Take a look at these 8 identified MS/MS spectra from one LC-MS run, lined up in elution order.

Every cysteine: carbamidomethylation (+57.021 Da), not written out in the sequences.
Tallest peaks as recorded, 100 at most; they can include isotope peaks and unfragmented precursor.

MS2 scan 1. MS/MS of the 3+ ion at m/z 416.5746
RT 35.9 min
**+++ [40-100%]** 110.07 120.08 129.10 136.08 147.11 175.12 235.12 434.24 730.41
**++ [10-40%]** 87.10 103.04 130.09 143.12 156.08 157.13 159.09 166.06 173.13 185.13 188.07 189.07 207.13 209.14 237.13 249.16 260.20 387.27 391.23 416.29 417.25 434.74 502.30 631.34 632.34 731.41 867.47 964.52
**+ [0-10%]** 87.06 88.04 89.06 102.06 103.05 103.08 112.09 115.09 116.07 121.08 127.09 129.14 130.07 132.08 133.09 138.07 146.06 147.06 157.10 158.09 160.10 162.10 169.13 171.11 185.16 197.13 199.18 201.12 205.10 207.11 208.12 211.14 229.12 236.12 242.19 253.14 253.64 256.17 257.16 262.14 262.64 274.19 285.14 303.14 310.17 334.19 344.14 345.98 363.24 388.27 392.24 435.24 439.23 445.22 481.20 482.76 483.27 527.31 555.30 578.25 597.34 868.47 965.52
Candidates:
1) LAVPHVEDIVR (0.99)
Peak annotations: y1 = 175.12; y2 = 274.19; y3 = 387.27; y4 = 502.30; y5 = 631.34; y6 = 730.41; y7 = 867.47; y7^2 = 434.24; y8 = 964.52; y8^2 = 482.76; b2 = 185.13; y1-17 = 158.09; y2-17 = 257.16; b4-18 = 363.24; a2 = 157.13; internal VPH = 334.19; internal VED = 344.14; internal HVED = 481.20; internal PHVED = 578.25; imm. D = 88.04; imm. E = 102.06; imm. H = 110.07; imm. R-17 = 112.09; y3+i = 388.27; y7^2+i = 434.74; y7^2+2i = 435.24; y8^2+i = 483.27; y5+i = 632.34; y6+i = 731.41; y7+i = 868.47; y8+i = 965.52

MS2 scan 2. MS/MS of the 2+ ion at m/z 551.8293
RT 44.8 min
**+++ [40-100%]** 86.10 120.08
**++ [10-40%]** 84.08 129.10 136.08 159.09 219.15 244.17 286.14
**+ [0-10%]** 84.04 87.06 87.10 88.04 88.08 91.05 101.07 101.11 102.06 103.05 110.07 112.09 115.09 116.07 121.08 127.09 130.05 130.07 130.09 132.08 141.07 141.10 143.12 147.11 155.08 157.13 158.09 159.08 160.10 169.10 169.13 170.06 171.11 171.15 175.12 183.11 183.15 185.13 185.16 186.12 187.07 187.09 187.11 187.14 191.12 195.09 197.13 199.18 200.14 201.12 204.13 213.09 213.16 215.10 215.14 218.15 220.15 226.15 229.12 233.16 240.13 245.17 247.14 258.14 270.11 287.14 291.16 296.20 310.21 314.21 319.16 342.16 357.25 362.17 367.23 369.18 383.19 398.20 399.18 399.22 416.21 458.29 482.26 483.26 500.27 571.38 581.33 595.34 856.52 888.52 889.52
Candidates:
1) FVDAVLTIPK (0.99)
Peak annotations: y1 = 147.11; y2 = 244.17; y3 = 357.25; y4 = 458.29; y5 = 571.38; y8 = 856.52; b2 = 247.14; b3 = 362.17; y1-18 = 129.10; y1-17 = 130.09; y2-18 = 226.15; a2 = 219.15; internal AV-28 = 143.12; internal DA-28 = 159.08; internal AV = 171.11; internal VL-28 = 185.16; internal DA = 187.07; internal VD-28 = 187.11; internal LT-28 = 187.14; internal LT-18 = 197.13; internal VL = 213.16; internal VD = 215.10; internal LT = 215.14; internal VDA = 286.14; internal VLT-18 = 296.20; internal VLT = 314.21; internal DAVL = 399.22; imm. K-17 = 84.08; imm. L/I = 86.10; imm. D = 88.04; imm. K = 101.11; imm. F = 120.08; imm. L/I+i = 87.10; imm. F+i = 121.08; a2+i = 220.15; y2+i = 245.17; internal VDA+i = 287.14

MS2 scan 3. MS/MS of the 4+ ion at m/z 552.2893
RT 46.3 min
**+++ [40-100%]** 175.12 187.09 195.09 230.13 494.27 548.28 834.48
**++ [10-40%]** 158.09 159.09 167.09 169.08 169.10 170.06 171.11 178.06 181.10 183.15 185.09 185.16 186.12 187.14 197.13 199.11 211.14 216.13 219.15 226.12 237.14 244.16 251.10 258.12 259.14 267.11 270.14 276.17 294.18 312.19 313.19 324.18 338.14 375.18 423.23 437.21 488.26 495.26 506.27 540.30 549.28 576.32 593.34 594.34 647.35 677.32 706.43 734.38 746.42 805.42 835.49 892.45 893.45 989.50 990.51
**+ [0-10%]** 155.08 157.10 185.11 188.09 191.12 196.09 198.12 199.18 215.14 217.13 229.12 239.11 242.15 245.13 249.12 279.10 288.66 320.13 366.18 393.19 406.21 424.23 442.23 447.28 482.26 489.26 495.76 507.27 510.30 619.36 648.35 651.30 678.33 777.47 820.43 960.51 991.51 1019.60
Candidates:
1) AWPLVHEAVVDPSKEPFER (0.90)
Peak annotations: y1 = 175.12; y3^2 = 226.12; y4 = 548.28; y5 = 677.32; y6 = 805.42; y7 = 892.45; y8 = 989.50; b2 = 258.12; y1-17 = 158.09; a2 = 230.13; internal PSK = 313.19; internal HEA = 338.14; internal VHE = 366.18; internal VHEA = 437.21; internal PSKE = 442.23; internal PLVHE = 576.32; internal PLVHEA = 647.35; imm. W = 159.09; y4+i = 549.28; internal PLVHEA+i = 648.35; y5+i = 678.33; y7+i = 893.45; y8+i = 990.51; y8+2i = 991.51

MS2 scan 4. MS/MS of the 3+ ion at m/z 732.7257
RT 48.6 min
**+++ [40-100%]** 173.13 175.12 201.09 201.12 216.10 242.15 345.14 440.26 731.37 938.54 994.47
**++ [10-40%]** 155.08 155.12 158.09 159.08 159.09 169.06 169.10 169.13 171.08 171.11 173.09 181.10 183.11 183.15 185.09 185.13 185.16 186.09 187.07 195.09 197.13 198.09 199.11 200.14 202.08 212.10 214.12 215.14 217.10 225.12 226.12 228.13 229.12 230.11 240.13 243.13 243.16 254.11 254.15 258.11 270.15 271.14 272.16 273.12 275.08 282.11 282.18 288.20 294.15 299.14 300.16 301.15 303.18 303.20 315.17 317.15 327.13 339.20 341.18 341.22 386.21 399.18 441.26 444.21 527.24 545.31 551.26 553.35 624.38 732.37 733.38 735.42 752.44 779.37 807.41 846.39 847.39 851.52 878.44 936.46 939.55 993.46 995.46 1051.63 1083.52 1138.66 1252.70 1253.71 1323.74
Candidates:
1) SGAEVTVASAANSLSVQALHGVK (0.99)
Peak annotations: y3 = 303.20; y4 = 440.26; y5 = 553.35; y6 = 624.38; y7 = 752.44; y8 = 851.52; y9 = 938.54; y10 = 1051.63; y11 = 1138.66; y12 = 1252.70; y13 = 1323.74; b3 = 216.10; b4 = 345.14; b5 = 444.21; y7-17 = 735.42; b3-18 = 198.09; b4-18 = 327.13; b6-18 = 527.24; a4 = 317.15; internal ASA-18 = 212.10; internal ASA = 230.11; internal TVA-18 = 254.15; internal GAE = 258.11; internal TVA = 272.16; internal ANS = 273.12; internal AEV = 300.16; internal ASAA = 301.15; internal NSL = 315.17; internal ANSL = 386.21; b3+i = 217.10; y9+i = 939.55; y12+i = 1253.71
Likely co-fragmented peptide: LQVVNCNGNTVFDGELEAGR/3 at m/z 731.35, with y1 = 175.12; b2 = 242.15; y3 = 303.18; b3 = 341.22; y7 = 731.37; y8 = 846.39; y9 = 993.46

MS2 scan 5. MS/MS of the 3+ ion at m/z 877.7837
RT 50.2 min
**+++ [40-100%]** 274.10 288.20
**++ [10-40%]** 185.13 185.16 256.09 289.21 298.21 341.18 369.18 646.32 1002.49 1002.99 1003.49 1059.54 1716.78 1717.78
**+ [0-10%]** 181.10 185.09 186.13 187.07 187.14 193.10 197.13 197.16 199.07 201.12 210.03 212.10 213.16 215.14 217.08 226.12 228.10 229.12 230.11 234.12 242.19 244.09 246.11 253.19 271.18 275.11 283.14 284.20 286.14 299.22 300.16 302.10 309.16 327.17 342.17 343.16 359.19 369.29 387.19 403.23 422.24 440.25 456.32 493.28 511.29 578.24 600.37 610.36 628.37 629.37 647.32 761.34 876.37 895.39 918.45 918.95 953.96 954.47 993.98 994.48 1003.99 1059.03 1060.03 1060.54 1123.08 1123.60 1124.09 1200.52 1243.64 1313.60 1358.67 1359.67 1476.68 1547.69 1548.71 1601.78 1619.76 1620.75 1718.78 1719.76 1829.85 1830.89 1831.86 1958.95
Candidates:
1) GDTIKLPAGTIAYLANRDDNEDLR (0.90)
Peak annotations: y2 = 288.20; y3 = 403.23; y5 = 646.32; y6 = 761.34; y16^2 = 918.45; y17^2 = 953.96; y18^2 = 1002.49; y19^2 = 1059.03; y20^2 = 1123.08; b3 = 274.10; b4 = 387.19; b6 = 628.37; y2-17 = 271.18; y10-17 = 1200.52; y11-17 = 1313.60; y12-17 = 1476.68; y18-17^2 = 993.98; b3-18 = 256.09; b4-18 = 369.18; b6-18 = 610.36; a3 = 246.11; a4 = 359.19; a6 = 600.37; internal IA = 185.13; internal TI-28 = 187.14; internal TI-18 = 197.13; internal DT-18 = 199.07; internal DL-28 = 201.12; internal AGT-18 = 212.10; internal TI = 215.14; internal DT = 217.08; internal PAG = 226.12; internal DL = 229.12; internal AGT = 230.11; internal IK = 242.19; internal NE = 244.09; internal PAGT = 327.17; internal PAGTI = 440.25; internal TIKL = 456.32; internal IA+i = 186.13; b3+i = 275.11; y2+i = 289.21; b6+i = 629.37; y5+i = 647.32; y16^2+i = 918.95; y17^2+i = 954.47; y18-17^2+i = 994.48; y18^2+i = 1002.99; y18^2+2i = 1003.49; y18^2+3i = 1003.99; y19^2+i = 1059.54; y19^2+2i = 1060.03; y19^2+3i = 1060.54

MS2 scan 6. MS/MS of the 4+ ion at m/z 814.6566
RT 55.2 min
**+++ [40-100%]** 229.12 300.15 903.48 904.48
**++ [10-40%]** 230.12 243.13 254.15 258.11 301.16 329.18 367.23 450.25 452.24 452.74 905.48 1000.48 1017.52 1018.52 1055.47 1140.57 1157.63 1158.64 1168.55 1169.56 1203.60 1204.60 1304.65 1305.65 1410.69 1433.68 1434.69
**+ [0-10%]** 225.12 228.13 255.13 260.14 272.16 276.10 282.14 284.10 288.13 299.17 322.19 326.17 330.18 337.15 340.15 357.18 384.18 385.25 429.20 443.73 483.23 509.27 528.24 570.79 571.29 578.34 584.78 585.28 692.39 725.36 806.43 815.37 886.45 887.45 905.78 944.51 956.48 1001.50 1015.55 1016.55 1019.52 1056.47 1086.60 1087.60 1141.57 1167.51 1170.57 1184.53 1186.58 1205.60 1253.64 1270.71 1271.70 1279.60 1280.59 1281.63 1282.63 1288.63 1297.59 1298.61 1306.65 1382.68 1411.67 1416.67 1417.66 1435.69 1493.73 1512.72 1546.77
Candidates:
1) LDALEPDNRIESEGGLIETWNPNNKQFR (0.90)
Peak annotations: y2 = 322.19; y3 = 450.25; y4 = 578.34; y5 = 692.39; y6 = 806.43; y7 = 903.48; y7^2 = 452.24; y8 = 1017.52; y8^2 = 509.27; y9 = 1203.60; y10 = 1304.65; y11 = 1433.68; y12 = 1546.77; b2 = 229.12; b3 = 300.15; y7-17 = 886.45; y7-17^2 = 443.73; y8-17 = 1000.48; y9-17 = 1186.58; y11-17 = 1416.67; b3-18 = 282.14; b21-17^2 = 1168.55; a3 = 272.16; internal LE-18 = 225.12; internal GGL = 228.13; internal LE = 243.13; internal TW-28 = 260.14; internal TW = 288.13; internal EGGL = 357.18; internal DALE = 429.20; internal PDNR = 483.23; internal PDNRIE = 725.36; b2+i = 230.12; b3+i = 301.16; y7^2+i = 452.74; y7-17+i = 887.45; y7+i = 904.48; y7+2i = 905.48; y8+i = 1018.52; y8+2i = 1019.52; y9+i = 1204.60; y9+2i = 1205.60; y10+i = 1305.65; y10+2i = 1306.65; y11-17+i = 1417.66; y11+i = 1434.69; y11+2i = 1435.69

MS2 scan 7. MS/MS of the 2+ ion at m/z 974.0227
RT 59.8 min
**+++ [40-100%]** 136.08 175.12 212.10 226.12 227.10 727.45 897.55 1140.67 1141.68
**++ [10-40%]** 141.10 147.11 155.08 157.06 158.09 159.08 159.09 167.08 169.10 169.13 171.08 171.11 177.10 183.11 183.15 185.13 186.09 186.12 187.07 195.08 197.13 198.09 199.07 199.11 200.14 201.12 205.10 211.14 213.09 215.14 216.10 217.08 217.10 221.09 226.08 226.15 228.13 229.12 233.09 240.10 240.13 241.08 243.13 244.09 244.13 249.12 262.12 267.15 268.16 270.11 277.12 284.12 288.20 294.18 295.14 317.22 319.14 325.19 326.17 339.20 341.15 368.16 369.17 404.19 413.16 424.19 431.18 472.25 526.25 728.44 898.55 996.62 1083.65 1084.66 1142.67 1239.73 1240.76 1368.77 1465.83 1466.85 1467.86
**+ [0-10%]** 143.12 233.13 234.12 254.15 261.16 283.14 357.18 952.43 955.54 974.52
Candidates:
1) YGFNPEVGSVGIPVAATIR (0.99)
Peak annotations: y1 = 175.12; y2 = 288.20; y7 = 727.45; y9 = 897.55; y10 = 996.62; y11 = 1083.65; y12 = 1140.67; y13 = 1239.73; y14 = 1368.77; y15 = 1465.83; b2 = 221.09; b3 = 368.16; y1-17 = 158.09; internal VGS-18 = 226.12; internal VGS = 244.13; internal GIP = 268.16; internal GFN = 319.14; internal PEV = 326.17; internal PVAA = 339.20; internal NPE = 341.15; imm. Y = 136.08; y9+i = 898.55; y11+i = 1084.66; y12+i = 1141.68

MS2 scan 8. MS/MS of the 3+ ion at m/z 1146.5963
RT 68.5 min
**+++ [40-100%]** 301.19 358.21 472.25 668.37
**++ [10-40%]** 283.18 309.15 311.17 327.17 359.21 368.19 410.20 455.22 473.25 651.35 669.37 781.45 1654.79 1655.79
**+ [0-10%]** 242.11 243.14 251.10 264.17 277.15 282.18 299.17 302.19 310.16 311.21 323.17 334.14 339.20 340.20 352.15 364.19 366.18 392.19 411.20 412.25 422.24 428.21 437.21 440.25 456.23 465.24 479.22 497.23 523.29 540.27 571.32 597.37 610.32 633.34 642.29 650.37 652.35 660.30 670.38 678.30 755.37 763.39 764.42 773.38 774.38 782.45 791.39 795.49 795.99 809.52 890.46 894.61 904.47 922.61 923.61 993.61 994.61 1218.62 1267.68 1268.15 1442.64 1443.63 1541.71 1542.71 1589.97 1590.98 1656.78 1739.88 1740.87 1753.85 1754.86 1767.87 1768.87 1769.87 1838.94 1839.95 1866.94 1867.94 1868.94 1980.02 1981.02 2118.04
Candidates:
1) LPAGTTSYLVNQDDEEDLRLVDLVIPVNGPGK (0.90)
Peak annotations: y3 = 301.19; y4 = 358.21; y5 = 472.25; y6 = 571.32; y7 = 668.37; y8 = 781.45; y10 = 993.61; y15 = 1589.97; y15^2 = 795.49; b3 = 282.18; b4 = 339.20; b5 = 440.25; b8 = 791.39; b9 = 904.47; y3-18 = 283.18; y4-18 = 340.20; y5-17 = 455.22; y7-17 = 651.35; b3-18 = 264.17; b5-18 = 422.24; b6-18 = 523.29; b7-18 = 610.32; b8-18 = 773.38; a4 = 311.21; a5 = 412.25; a8 = 763.39; internal SY = 251.10; internal YL = 277.15; internal PVN = 311.17; internal PAGT = 327.17; internal TSY-18 = 334.14; internal TSY = 352.15; internal SYL = 364.19; internal PVNG = 368.19; internal PAGTT = 428.21; y3+i = 302.19; y4+i = 359.21; y5-17+i = 456.23; y5+i = 473.25; y7-17+i = 652.35; y7+i = 669.37; y7+2i = 670.38; b8-18+i = 774.38; y8+i = 782.45; y15^2+i = 795.99; y10+i = 994.61; y15+i = 1590.98

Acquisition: For digestion, trypsin was used. For these spectra the fragmentation method was HCD.